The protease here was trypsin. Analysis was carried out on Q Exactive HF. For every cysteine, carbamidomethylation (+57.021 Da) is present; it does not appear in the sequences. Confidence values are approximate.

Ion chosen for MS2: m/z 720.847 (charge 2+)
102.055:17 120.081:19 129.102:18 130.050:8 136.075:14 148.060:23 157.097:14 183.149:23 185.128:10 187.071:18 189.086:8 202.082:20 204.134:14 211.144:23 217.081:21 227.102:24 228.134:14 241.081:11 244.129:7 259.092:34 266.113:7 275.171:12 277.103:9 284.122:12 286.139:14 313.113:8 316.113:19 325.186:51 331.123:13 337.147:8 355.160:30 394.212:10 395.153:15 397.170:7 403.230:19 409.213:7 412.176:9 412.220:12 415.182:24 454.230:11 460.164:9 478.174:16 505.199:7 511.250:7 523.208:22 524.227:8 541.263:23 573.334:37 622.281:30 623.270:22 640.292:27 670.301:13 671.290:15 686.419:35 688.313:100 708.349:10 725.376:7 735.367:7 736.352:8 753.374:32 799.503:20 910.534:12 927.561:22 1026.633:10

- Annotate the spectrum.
  148.06 is y1; 277.10 is y2; 478.17 is y4; 688.31 is y6; 187.07 is b2; 284.12 is b3; 640.29 is b6; 753.37 is b7; 130.05 is y1-H2O; 259.09 is y2-H2O; 460.16 is y4-H2O; 670.30 is y6-H2O; 671.29 is y6-NH3; 266.11 is b3-H2O; 395.15 is b4-H2O; 523.21 is b5-H2O; 622.28 is b6-H2O; 623.27 is b6-NH3; 735.37 is b7-H2O; 736.35 is b7-NH3; 102.06 is a1; 725.38 is a7; 313.11 is int(NSE-H2O); 325.19 is int(PIN); 331.12 is int(NSE); 337.15 is int(PEQ-H2O); 355.16 is int(PEQ); 412.22 is int(PINS); 454.23 is int(PEQV); 541.26 is int(PINSE)

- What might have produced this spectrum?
  EGPEQVIPINSEE (prob. 99%)